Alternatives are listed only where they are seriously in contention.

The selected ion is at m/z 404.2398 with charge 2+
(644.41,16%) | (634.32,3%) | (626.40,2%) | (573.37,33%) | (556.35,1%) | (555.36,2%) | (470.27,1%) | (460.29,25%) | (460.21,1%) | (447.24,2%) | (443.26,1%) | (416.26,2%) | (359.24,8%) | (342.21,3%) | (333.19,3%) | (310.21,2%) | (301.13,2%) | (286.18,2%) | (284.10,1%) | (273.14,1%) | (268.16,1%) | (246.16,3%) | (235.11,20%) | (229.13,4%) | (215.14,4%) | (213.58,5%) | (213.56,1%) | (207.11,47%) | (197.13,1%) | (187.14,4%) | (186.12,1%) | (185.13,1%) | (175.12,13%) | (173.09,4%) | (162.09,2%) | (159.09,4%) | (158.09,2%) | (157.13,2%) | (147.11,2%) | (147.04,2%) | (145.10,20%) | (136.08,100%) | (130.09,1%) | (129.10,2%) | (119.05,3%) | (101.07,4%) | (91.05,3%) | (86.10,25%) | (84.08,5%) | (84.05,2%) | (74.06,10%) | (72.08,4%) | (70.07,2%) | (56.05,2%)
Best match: YALTLAR (0.99)
PTMs: none; Formula: C37H62N10O10; Intensity explained: 79%; Cleavages seen: 6 of 6; Protein: Arginine--tRNA ligase (argS, A0ABM9MSD0); Location: 510-516; Protein's organism: Fructobacillus tropaeoli; Observed mass: 806.465 Da
Ions assigned: 136.08 [immonium Y], 207.11 [a2], 573.37 [y5], 460.29 [y4], 86.10 [immonium L/I], 235.11 [b2], 644.41 [y6], 175.12 [y1], 74.06 [immonium T], 359.24 [y3], 229.13 [y2-NH3], 187.14 [internal-LT-CO], 215.14 [internal-LT], 246.16 [y2], 342.21 [y3-NH3], 555.36 [y5-H2O], 158.09 [y1-NH3], 157.13 [internal-AL-CO], 286.18 [internal-ALT], 626.40 [y6-H2O], 185.13 [internal-AL], 443.26 [y4-NH3], 556.35 [y5-NH3], 197.13 [internal-LT-H2O], 268.16 [internal-ALT-H2O]

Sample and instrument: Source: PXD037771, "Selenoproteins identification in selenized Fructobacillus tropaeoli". The analysed material came from Fructobacillus tropaeoli. Proteins were cut into peptides with trypsin. The fragmentation method was HCD, and the measurements were made on Q Exactive HF.